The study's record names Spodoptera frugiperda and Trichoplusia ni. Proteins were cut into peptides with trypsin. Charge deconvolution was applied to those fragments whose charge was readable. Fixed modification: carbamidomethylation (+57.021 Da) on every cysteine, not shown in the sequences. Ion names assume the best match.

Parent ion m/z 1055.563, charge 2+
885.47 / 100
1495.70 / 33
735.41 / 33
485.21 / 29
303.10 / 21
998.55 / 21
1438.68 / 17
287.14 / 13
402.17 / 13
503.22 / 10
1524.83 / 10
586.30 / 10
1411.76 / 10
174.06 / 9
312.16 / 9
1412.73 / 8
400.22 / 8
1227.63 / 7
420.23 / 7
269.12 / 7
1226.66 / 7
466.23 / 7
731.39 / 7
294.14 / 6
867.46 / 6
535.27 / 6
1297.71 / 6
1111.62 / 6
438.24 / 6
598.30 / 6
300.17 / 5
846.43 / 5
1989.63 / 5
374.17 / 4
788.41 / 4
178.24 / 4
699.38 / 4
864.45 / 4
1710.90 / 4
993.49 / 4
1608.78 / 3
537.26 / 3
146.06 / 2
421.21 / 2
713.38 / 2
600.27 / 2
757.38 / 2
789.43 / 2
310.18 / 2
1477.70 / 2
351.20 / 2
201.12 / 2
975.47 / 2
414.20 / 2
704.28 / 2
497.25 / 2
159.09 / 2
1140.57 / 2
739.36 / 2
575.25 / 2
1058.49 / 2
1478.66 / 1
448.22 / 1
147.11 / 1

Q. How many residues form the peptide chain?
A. Residue count: 20.

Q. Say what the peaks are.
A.
y1 +K 147.11
y5 535.27
y7 +PV 731.39
y8 +G 788.41
y9 +P 885.47
y10 +L 998.55
y11 +I 1111.62
y12 +D 1226.66
y13 +A 1297.71
y14 +N 1411.76
y15 +L 1524.83
y16 +W 1710.90
b3 +ASQ 287.14
b4 +I 400.22
b5 +W 586.30
b6 +L 699.38
y7-H2O 713.38
y9-H2O 867.46
b3-H2O 269.12
int IW 300.17
int PVD 312.16
int PGPV 351.20
int PGPVD 466.23
W immonium 159.09

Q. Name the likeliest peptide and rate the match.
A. ASQIWLNADILPGPVDATTK (99%)

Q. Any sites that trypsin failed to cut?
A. None.